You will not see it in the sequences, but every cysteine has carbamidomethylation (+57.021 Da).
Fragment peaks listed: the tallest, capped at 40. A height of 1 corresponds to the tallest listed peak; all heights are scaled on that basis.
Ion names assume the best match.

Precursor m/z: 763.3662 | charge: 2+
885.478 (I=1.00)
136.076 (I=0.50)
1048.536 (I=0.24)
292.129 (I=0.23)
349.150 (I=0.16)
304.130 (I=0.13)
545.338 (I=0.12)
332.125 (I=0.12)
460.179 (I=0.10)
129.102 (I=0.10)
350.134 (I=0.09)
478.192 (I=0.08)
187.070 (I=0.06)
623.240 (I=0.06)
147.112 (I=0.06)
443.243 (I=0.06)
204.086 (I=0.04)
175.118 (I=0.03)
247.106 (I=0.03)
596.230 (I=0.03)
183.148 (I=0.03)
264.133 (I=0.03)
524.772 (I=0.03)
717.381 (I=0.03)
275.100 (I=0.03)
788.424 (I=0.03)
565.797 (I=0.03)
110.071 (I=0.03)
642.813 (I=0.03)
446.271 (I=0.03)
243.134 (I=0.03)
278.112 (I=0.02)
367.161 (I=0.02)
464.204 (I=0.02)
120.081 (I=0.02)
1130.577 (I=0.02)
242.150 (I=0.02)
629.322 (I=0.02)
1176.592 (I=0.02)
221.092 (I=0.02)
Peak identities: 175.118: y1 | 446.271: y4 | 545.338: y5 | 717.381: y7 | 788.424: y8 | 885.478: y9 | 443.243: y9^2 | 1048.536: y10 | 524.772: y10^2 | 1176.592: y11 | 187.070: b2 | 350.134: b3 | 478.192: b4 | 332.125: b3-18 | 460.179: b4-18 | 623.240: b5-18 | 221.092: int GY | 264.133: int YQ-28 | 292.129: int YQ | 349.150: int GYQ | 136.076: immonium Y
Call: EGYQYPAGDVSLAR
Assignment confidence: 99%
Modifications: none
Molecular formula: C67H100N18O23
Calculated monoisotopic mass: 1524.7209 Da
Matched intensity: 81%
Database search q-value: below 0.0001
From protein: JmjC domain-containing protein (TRIADDRAFT_64017, B3RZL6)
Precursor neutral mass: 1524.718 Da

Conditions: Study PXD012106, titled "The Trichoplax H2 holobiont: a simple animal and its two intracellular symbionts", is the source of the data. This one is from Trichoplax sp. H2. Recorded for this sample: material: whole animals. Digestion of the proteins employed trypsin. For these measurements the instrument was Q Exactive and fragmentation was done by HCD.